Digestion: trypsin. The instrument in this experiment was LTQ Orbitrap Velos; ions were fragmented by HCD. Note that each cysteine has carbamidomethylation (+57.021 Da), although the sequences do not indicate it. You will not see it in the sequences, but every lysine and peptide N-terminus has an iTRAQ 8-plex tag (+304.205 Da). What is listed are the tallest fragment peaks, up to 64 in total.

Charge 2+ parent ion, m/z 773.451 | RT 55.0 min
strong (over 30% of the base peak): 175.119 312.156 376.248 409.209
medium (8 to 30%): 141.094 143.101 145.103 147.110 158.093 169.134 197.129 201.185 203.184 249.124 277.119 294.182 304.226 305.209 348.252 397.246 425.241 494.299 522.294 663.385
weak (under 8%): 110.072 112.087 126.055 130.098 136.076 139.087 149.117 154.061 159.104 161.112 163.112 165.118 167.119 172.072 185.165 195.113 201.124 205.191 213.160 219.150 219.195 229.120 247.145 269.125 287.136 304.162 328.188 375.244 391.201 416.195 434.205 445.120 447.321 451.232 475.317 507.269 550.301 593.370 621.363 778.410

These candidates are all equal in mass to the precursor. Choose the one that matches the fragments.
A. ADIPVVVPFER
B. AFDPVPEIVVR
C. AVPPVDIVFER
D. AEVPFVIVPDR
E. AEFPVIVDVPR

Answer C: AVPPVDIVFER.

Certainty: confident
Fragment matches: immonium R-NH3 112.087, y1-NH3 158.093, y1 175.119, y2-NH3 287.136, internal VPP 294.182, y2 304.162, tag ion 305.209, internal PVD 312.156, internal VDI 328.188, a1 348.252, b1 376.248, internal PPVD 409.209, internal PVDI 425.241, y3-NH3 434.205, a2 447.321, y3 451.232, b2 475.317, internal PPVDI 522.294, y4 550.301, internal PPVDIV 621.363, y5 663.385, y6 778.410